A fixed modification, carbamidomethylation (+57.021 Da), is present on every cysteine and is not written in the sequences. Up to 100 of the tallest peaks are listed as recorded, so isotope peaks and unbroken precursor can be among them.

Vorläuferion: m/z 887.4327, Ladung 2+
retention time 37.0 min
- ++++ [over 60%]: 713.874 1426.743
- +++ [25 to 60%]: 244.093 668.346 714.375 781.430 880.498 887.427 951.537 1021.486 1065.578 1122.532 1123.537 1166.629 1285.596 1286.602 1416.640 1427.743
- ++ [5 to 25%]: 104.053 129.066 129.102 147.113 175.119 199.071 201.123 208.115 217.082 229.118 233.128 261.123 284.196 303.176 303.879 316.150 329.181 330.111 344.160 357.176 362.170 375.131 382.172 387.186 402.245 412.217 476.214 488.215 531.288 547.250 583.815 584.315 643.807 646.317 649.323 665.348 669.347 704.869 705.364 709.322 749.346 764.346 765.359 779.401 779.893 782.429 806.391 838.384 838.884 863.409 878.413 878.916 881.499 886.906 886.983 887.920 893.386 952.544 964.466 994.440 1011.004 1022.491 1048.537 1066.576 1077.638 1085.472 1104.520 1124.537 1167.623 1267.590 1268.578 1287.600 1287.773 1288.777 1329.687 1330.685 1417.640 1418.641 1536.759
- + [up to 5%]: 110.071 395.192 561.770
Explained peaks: 104.053 -> imm(M) | 110.071 -> imm(H) | 175.119 -> y1 | 199.071 -> b2-H2O | 201.123 -> internal-EV-CO | 217.082 -> b2 | 229.118 -> internal-EV | 233.128 -> internal-PY-CO | 261.123 -> internal-PY | 284.196 -> internal-AVI | 303.176 -> y2 | 330.111 -> b3-H2O | 344.160 -> internal-PYT-H2O | 357.176 -> internal-EVQ | 362.170 -> internal-PYT | 402.245 -> y3 | 476.214 -> internal-PYTN | 531.288 -> y4 | 547.250 -> internal-PYTNA | 583.815 -> y10^2 | 584.315 -> y10^2+i | 646.317 -> internal-PYTNAV | 665.348 -> y11^2 | 668.346 -> y5 | 669.347 -> y5+i | 704.869 -> y12-H2O^2 | 705.364 -> y12-NH3^2 | 713.874 -> y12^2 | 714.375 -> y12^2+i | 779.401 -> y13^2 | 781.430 -> y6 | 782.429 -> y6+i | 880.498 -> y7 | 881.499 -> y7+i | 887.427 -> prec^2 | 887.920 -> prec^2+i | 951.537 -> y8 | 952.544 -> y8+i | 1065.578 -> y9 | 1066.576 -> y9+i | 1166.629 -> y10 | 1167.623 -> y10+i | 1329.687 -> y11 | 1330.685 -> y11+i | 1426.743 -> y12 | 1427.743 -> y12+i
Best match: ESMPYTNAVIHEVQR
Match probability: 99%
Precursor mass error: -0.4 ppm | Intensity explained: 58% | Bond coverage: 13 of 14 | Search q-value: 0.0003 | Protein's organism: Homo sapiens | Stretches of unproven order: E1-S2

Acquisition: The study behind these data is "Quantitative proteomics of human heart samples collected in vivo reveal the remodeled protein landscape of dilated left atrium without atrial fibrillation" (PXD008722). Sample organism: Homo sapiens. Sample conditions: material: right atrium biopsy; clinical group: mitral valve regurgitation; fraction: 8. Enzyme: trypsin. MS instrument: Q Exactive | fragmentation: HCD.